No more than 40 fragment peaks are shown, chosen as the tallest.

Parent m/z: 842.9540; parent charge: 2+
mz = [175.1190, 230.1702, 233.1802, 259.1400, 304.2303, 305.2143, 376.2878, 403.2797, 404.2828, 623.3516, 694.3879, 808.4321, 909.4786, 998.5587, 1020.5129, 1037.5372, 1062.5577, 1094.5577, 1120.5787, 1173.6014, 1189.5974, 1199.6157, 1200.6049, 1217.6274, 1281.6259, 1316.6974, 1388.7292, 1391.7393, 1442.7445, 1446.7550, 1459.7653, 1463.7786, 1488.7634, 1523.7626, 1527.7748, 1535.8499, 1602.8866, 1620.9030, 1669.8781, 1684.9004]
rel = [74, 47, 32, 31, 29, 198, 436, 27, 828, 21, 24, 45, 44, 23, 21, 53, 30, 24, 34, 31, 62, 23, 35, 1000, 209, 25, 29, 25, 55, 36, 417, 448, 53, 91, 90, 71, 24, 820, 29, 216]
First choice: (tmtpro)-VPM(ox)QTNASFITR
How sure: almost certain, 99%
Close rivals: none
Elemental formula: C67[13C]7H122N18[15N]2O22S
Calculated mass: 1683.8939 Da
Precursor error: -0.3 ppm
Intensity explained: 57%
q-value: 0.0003
From protein: Supervillin isoform X1 (SVIL, A0A9F5IXR4)
Protein positions: 475-486
Protein's organism: Python bivittatus
Residues whose order the peaks leave open: P2-M3, S8-T11
Peaks accounted for:
y(1) +R: 175.12
y(5): 623.35
y(6) +A: 694.39
y(7) +N: 808.43
y(8) +T: 909.48
y(9) +Q: 1037.54
y(11) +PM(ox): 1281.63
b(1) +(tmtpro)-V: 404.28
b(7): 1062.56
y(2)-17: 259.14
y(9)-17: 1020.51
y(10)-64: 1120.58
y(11)-64: 1217.63
b(7)-64: 998.56
b(10)-18: 1391.74
a(1): 376.29
p: 1684.90
tag ion: 305.21

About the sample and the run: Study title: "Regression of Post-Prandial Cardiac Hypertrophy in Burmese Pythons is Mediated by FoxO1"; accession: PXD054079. The analysed material came from Python bivittatus. Experimental condition: material: heart ventricle tissue; mixed: pooled feeding timepoints (TMT multiplex). Peptides were produced with trypsin as the protease. Data were collected on Q Exactive HF-X. Fragments with a clear isotope pattern were recalculated as singly charged ions.